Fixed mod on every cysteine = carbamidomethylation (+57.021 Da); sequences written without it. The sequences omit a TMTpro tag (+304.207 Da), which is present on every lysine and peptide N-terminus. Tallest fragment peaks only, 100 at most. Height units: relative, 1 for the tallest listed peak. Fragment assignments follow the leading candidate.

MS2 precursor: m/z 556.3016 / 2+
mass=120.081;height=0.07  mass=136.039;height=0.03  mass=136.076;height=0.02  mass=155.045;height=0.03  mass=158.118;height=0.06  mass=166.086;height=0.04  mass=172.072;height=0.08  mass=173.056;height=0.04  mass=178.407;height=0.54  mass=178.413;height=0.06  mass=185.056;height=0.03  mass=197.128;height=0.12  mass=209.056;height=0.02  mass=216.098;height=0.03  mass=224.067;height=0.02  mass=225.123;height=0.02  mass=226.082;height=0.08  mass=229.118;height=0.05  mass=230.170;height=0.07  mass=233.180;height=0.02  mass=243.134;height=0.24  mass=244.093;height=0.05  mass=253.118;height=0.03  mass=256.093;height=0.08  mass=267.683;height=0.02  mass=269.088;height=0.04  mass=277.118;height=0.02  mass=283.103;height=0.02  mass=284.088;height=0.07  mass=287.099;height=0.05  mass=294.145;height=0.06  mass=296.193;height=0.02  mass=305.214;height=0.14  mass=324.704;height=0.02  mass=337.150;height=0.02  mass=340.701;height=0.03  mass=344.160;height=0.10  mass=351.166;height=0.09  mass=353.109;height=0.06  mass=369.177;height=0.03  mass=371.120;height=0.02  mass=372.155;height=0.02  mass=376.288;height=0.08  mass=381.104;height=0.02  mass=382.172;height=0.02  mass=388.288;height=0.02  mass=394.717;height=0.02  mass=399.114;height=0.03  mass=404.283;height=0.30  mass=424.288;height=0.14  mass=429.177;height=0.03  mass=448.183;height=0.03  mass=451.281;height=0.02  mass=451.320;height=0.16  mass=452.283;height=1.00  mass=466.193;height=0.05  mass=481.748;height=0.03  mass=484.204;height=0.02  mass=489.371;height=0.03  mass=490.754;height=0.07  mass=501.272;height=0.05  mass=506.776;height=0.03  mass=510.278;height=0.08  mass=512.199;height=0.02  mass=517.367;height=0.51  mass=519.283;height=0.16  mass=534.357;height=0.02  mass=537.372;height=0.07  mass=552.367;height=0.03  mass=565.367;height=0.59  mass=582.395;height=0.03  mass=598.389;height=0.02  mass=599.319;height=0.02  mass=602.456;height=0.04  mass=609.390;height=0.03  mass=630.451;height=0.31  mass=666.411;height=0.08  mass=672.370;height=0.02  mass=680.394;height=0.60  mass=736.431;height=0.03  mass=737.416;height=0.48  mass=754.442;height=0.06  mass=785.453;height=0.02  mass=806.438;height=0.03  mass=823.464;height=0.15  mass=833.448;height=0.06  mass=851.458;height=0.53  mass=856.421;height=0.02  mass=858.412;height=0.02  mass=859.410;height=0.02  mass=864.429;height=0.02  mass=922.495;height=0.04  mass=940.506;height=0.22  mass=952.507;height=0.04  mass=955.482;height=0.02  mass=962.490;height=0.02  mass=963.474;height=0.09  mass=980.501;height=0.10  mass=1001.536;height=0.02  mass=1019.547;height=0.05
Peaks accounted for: {"b1": 452.283, "b2": 565.367, "b3": 680.394, "b4": 737.416, "b5": 851.458, "b6": 980.501, "y2-H2O": 243.134, "b5-H2O": 833.448, "b6-H2O": 962.490, "b6-NH3": 963.474, "a1": 424.288, "a2": 537.372, "a5": 823.464, "a6": 952.507, "internal-GN": 172.072, "internal-DG": 173.056, "internal-NE-CO": 216.098, "internal-NE-H2O": 226.082, "internal-LD": 229.118, "internal-NE": 244.093, "internal-DGN": 287.099, "imm. F": 120.081, "cleaved tag": 305.214}
Match: FLDGNEL
P(correct): 0.95
Error: +0.4 ppm
Bond coverage: 6 of 6
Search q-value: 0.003
Protein: Chloride intracellular channel protein 1 (CLIC1, O00299)
Organism: Homo sapiens
Precursor neutral mass: 1110.589 Da
Cleavage: one end was not made by the enzyme

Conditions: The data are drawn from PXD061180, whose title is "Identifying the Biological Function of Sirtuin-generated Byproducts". organism=Homo sapiens. Conditions of this sample: strain: HCT116; material: cell lysate; extract: soluble fraction after 48-58 °C heat gradient; multiplexed treatments: water control, O-acetyl-ADP-ribose, ADP-ribose, nicotinamide, NAD, AMP (1 mM each). Enzyme used for proteolysis: trypsin. Instrument and fragmentation method: Orbitrap Fusion Lumos, HCD.